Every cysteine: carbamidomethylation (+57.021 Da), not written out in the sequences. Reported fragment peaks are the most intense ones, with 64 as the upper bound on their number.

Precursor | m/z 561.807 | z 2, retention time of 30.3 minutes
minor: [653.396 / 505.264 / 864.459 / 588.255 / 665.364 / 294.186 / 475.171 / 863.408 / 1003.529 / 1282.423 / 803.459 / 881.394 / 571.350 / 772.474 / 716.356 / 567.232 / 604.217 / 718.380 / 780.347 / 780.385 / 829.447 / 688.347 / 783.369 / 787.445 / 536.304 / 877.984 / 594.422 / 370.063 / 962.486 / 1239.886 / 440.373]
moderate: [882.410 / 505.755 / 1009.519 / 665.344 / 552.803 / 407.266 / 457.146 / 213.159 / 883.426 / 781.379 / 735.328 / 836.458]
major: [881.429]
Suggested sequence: IKTDEELFK [very high]
Elemental formula: C51H83N11O17; Matched intensity: 51%; Cleavages seen: 7 of 8; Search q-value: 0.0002; Protein match: IFT52 GIFT domain-containing protein (NEF87_003477, A0ABY6HUI4); Position in protein: 273-281; Neutral mass: 1121.599 Da; Order taken from the database: F8-K9
Ions assigned: 881.429 y7+; 1009.519 y8+; 665.344 y5+; 552.803 p-H2O++; 407.266 y3+; 505.264 y8++; 294.186 y2+; 475.171 internal TDEE; 863.408 y7-H2O+; 716.356 b6+; 780.385 y6+; 829.447 b7+; 536.304 y4+

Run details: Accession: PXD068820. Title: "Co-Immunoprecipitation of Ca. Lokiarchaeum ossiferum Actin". The sample was taken from Candidatus Lokiarchaeum ossiferum. Sample details: material: formaldehyde-crosslinked cell lysate; treatment: anti-Lokiactin antibody pull-down; extract: immunoprecipitation, on-bead digest. Enzyme: trypsin. The data come from timsTOF HT.